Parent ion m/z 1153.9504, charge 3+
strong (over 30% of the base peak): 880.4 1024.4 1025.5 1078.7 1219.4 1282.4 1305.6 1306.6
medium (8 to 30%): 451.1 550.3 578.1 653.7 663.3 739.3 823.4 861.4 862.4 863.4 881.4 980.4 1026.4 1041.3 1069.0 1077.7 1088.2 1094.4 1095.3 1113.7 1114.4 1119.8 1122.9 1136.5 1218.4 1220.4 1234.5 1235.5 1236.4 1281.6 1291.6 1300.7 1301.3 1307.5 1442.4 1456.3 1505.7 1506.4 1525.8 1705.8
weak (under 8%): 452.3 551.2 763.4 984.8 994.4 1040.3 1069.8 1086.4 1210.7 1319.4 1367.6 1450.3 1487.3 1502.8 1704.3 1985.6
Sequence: [TMTpro]-TTAPSVYPLAPVC[Carbamidomethyl]GDTTGSSVTLGC[Carbamidomethyl]LVK[TMTpro]
Match confidence: 0.99
Lower-ranked matches: none close
Monoisotopic mass: 3458.8286 Da
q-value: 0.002
Order taken from the database: T1-A3, P4-V6, P8-L9, P11-V12, C13-T16, T17-G18, S19-V21, T22-L23
Fragment ions: 451.1: y1 | 452.3: y1 isotope | 550.3: y2 | 551.2: y2 isotope | 578.1: b3 | 663.3: y3 | 763.4: y12 2+ | 823.4: y4 | 861.4: b6 | 880.4: y5 | 881.4: y5 isotope | 980.4: y16 2+ | 1024.4: b7 | 1025.5: b7 isotope | 1069.0: y18-H2O 2+ | 1094.4: y7 | 1113.7: y19 2+ | 1218.4: y21 2+ | 1234.5: b9 | 1281.6: b23-H2O 2+ | 1291.6: y22-NH3 2+ or y22-H2O 2+ | 1305.6: b10 | 1306.6: b10 isotope | 1367.6: y10 | 1505.7: b27 2+ | 1525.8: y12

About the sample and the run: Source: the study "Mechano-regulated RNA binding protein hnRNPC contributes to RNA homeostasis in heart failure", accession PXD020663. organism=Homo sapiens. Protease used: trypsin. The instrument was Orbitrap Fusion Lumos, and the fragmentation method was CID. Fragment masses are of low resolution, good to about 0.5 m/z.